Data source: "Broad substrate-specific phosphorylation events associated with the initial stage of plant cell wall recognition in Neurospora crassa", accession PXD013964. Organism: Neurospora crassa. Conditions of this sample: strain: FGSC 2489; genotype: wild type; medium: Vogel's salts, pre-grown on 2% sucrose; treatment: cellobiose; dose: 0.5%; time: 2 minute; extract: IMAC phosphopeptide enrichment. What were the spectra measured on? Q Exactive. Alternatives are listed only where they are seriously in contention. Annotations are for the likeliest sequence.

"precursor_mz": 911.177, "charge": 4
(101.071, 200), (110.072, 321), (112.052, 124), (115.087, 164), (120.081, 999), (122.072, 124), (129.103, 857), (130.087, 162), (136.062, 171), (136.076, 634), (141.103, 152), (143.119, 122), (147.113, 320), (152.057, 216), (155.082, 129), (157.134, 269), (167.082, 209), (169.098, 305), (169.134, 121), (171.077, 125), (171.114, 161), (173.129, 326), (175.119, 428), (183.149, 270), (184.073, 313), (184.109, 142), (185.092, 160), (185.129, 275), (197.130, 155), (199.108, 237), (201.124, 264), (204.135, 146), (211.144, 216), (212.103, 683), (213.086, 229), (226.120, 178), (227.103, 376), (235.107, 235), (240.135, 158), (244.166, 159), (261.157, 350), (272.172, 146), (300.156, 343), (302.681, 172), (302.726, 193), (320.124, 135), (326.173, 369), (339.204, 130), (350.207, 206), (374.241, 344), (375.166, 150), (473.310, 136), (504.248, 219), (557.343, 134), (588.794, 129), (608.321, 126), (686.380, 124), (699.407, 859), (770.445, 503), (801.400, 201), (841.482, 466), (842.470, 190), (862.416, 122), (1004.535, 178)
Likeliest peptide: no peptide assigned